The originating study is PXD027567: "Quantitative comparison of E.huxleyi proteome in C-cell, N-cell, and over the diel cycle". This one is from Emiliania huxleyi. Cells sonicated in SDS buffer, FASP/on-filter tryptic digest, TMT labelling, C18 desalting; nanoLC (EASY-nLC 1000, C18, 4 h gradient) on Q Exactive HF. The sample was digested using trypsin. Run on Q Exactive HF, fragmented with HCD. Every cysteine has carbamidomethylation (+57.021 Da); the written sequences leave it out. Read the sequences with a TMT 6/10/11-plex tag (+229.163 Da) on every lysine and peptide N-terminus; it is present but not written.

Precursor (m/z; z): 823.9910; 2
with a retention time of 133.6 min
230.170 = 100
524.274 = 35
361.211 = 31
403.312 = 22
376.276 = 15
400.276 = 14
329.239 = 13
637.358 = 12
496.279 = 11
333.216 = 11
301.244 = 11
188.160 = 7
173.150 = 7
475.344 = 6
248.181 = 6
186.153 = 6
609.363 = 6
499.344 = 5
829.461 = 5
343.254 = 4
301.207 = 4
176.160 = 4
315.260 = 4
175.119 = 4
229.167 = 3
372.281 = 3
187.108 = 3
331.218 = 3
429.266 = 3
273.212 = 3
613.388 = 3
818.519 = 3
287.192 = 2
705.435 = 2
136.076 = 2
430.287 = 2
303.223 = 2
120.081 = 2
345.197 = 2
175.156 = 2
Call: VAVNTDITEVK (99%)
Molecular formula: C67[13C]8H129N15[15N]2O23; Mass error: +1.1 ppm; Bonds covered: 8 of 10; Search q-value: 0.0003; Neutral mass: 1645.967 Da
Peak identities:
* 230.170 = tag ion
* 301.244 = a1
* 329.239 = b1
* 372.281 = a2
* 376.276 = y1
* 400.276 = b2
* 475.344 = y2
* 499.344 = b3
* 613.388 = b4
* 705.435 = y4
* 818.519 = y5
* 829.461 = b6